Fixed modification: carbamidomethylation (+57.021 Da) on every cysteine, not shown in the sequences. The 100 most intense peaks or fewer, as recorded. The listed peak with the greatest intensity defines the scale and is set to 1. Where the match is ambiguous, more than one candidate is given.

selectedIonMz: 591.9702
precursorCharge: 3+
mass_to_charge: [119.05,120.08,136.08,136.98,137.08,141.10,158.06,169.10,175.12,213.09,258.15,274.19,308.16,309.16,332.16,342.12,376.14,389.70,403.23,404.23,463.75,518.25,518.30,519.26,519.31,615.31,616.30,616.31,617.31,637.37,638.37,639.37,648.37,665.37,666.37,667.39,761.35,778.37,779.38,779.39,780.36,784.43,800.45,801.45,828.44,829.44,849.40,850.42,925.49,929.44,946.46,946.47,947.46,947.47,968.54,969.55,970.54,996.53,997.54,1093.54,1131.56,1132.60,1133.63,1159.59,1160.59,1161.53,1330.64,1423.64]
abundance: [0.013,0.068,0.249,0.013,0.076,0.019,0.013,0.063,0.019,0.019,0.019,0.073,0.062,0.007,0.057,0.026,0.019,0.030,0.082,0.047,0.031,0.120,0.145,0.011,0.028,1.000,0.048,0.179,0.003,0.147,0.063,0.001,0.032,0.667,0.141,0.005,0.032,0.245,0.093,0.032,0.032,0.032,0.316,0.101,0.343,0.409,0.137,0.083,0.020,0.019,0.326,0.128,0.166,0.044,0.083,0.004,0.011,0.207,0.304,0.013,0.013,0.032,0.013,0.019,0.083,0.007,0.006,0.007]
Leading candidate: RTLFFYPAYPDEVR, 99%
Monoisotopic mass: 1772.8886 Da; Mass error: +0.1 ppm; Bonds covered: 11 of 13; Observed mass: 1772.889 Da
Explained peaks:
120.08 → immonium F
136.08 → immonium Y
169.10 → int. PA
175.12 → y1
258.15 → b2
274.19 → y2
308.16 → y5++
403.23 → y3
518.25 → y4
518.30 → b4
519.26 → y4 13C
519.31 → b4 13C
615.31 → y5
616.31 → y5 13C
617.31 → y5 13C2
665.37 → b5
666.37 → b5 13C
761.35 → y6-NH3
778.37 → y6
779.38 → y6 13C
828.44 → b6
849.40 → y7
925.49 → b7
929.44 → y8-NH3
946.46 → y8
947.46 → y8 13C
947.47 → y8 13C
996.53 → b8
1159.59 → b9

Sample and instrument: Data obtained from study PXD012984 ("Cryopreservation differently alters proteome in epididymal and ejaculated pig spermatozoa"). The biological material was derived from Sus scrofa domesticus. The sample: material: spermatozoa. The peptides come from proteins digested with trypsin. The mass spectrometer used for acquisition was TripleTOF 5600.